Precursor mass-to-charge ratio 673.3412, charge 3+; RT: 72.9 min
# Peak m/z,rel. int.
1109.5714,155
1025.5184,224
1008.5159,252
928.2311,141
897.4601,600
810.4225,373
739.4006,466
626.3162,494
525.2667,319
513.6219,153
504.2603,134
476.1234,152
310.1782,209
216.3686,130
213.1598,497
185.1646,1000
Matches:
* LVTADGTYATQSALTSQYK	90%
Elemental formula: C88H140N22O32; Bonds covered: 8 of 18; Source protein: Coatomer subunit beta (BV898_08140, A0A1W0WRL0); Observed mass: 2017.002 Da; Order not fixed by the main ion series: L1-V2, T3-T10, S16-Q17, Y18-K19
What each peak is: 310.1782 -> y2; 525.2667 -> y4; 626.3162 -> y5; 739.4006 -> y6; 810.4225 -> y7; 897.4601 -> y8; 1025.5184 -> y9; 213.1598 -> b2; 1008.5159 -> y9-NH3; 504.2603 -> y9-H2O++; 185.1646 -> a2

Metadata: The study covers Ramazzottius varieornatus and Hypsibius exemplaris. Recorded for this sample: material: storage cells; treatment: starved 48 h. The digesting enzyme was trypsin. Precursors were fragmented using HCD; instrument: Orbitrap Exploris 480.